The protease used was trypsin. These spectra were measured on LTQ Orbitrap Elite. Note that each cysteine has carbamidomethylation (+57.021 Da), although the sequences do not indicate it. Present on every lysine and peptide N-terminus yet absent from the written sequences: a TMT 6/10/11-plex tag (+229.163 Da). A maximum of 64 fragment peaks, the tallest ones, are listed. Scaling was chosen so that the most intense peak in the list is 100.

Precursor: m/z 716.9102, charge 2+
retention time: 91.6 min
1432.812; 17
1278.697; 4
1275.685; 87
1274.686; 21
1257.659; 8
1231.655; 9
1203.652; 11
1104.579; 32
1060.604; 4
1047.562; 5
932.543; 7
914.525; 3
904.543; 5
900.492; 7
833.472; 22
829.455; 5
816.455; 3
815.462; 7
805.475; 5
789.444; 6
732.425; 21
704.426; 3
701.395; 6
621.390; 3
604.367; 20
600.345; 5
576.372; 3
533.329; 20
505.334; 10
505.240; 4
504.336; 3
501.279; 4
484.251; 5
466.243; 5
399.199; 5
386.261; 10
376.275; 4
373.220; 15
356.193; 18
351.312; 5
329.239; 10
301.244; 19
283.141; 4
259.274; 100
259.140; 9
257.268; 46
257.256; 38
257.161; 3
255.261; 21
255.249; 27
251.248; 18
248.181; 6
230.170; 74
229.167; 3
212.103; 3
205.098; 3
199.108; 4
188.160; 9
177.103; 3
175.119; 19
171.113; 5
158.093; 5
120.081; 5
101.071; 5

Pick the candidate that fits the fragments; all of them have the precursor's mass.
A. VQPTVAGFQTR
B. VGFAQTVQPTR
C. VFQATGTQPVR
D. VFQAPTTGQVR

Candidate B: VGFAQTVQPTR.

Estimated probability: 99%
Matched peaks:
| m/z | ion |
|---|---|
| 101.071 | immonium Q |
| 120.081 | immonium F |
| 158.093 | y1-17 |
| 175.119 | y1 |
| 230.170 | cleaved tag |
| 259.140 | y2-17 |
| 301.244 | a1 |
| 329.239 | b1 |
| 356.193 | y3-17 |
| 373.220 | y3 |
| 386.261 | b2 |
| 484.251 | y4-17 |
| 501.279 | y4 |
| 505.334 | a3 |
| 533.329 | b3 |
| 576.372 | a4 |
| 600.345 | y5 |
| 604.367 | b4 |
| 701.395 | y6 |
| 704.426 | a5 |
| 732.425 | b5 |
| 805.475 | a6 |
| 815.462 | b6-18 |
| 829.455 | y7 |
| 833.472 | b6 |
| 900.492 | y8 |
| 904.543 | a7 |
| 914.525 | b7-18 |
| 932.543 | b7 |
| 1047.562 | y9 |
| 1060.604 | b8 |
| 1104.579 | y10 |
| 1432.812 | prec |